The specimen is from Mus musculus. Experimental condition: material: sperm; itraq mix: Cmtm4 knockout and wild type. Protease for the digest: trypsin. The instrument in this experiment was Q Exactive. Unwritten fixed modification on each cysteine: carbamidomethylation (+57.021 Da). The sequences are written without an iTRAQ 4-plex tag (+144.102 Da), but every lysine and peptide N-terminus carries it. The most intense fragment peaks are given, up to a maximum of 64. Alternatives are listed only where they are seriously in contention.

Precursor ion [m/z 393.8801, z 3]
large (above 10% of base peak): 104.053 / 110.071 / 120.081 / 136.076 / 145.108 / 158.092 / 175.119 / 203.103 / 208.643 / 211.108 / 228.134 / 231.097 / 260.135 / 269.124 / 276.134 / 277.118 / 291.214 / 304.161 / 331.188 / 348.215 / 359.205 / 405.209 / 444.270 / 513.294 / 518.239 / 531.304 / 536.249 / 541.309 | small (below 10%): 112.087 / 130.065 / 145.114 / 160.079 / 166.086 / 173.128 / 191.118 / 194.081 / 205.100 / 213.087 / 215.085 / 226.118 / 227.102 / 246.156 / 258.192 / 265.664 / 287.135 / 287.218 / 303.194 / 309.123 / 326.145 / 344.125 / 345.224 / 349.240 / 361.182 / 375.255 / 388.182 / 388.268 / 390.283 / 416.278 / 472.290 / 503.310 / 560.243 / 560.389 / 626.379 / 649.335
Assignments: 175.119 (y1 +R), 304.161 (y2 +E), 405.209 (y3 +T), 536.249 (y4 +M), 649.335 (y5 +I), 331.188 (b1 +W), 444.270 (b2 +I), 531.304 (b3 +S), 158.092 (y1-NH3), 287.135 (y2-NH3), 388.182 (y3-NH3), 518.239 (y4-H2O), 513.294 (b3-H2O), 626.379 (b4-H2O), 303.194 (a1), 416.278 (a2), 503.310 (a3), 203.103 (internal TE-CO), 213.087 (internal TE-H2O), 231.097 (internal TE), 104.053 (immonium M), 112.087 (immonium R-NH3), 145.108 (whole tag)
Top hit: WISIMTER
Certainty: 0.99
PTMs: only the fixed ones; Precursor mass error: -4.6 ppm; From protein: Annexin A2 (Anxa2, P07356); Taxon: Mus musculus; Order taken from the database: none